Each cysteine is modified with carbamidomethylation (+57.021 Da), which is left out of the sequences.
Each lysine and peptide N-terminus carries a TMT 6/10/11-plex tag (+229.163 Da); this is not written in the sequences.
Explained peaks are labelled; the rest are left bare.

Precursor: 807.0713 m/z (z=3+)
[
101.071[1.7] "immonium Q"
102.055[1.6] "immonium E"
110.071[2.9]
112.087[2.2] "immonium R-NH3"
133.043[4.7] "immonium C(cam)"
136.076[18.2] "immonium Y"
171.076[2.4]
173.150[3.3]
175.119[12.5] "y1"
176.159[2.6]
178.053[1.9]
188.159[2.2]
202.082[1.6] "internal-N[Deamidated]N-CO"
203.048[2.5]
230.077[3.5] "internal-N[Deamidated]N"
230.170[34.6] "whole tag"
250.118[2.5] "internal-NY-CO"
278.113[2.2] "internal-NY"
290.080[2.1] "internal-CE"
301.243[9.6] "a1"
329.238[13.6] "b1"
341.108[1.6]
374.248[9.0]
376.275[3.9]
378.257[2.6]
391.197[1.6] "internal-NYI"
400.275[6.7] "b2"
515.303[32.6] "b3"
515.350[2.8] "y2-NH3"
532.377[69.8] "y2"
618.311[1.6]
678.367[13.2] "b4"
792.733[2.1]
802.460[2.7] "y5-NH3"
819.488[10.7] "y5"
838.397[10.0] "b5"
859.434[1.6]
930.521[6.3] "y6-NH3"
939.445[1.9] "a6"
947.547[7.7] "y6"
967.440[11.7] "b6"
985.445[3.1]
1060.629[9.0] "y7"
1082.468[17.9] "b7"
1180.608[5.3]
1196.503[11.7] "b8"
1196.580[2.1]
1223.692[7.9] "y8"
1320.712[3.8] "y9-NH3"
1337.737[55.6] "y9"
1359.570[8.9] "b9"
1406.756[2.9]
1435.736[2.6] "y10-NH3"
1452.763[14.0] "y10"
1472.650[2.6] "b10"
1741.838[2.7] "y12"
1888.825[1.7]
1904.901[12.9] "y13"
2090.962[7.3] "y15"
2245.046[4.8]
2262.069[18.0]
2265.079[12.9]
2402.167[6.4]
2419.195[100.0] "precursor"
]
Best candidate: VADYCEN[Deamidated]NYIQATDKR - almost certain
Calculated monoisotopic mass: 2418.1891 Da; Error: +1.2 ppm; Intensity explained: 85%; Backbone bonds with an ion: 13 of 15; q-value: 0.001; Taxon: Homo sapiens; Precursor neutral mass: 2418.192 Da

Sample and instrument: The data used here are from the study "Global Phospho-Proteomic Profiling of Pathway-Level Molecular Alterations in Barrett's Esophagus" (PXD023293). The sample was prepared from Homo sapiens. Experimental condition: material: esophageal biopsy; multiplexed: Barrett's esophagus, paired adjacent normal and non-Barrett's control biopsies. The peptides come from proteins digested with trypsin. The instrument in this experiment was Q Exactive HF-X. Where isotope peaks gave a fragment's charge, it was converted to its singly charged m/z.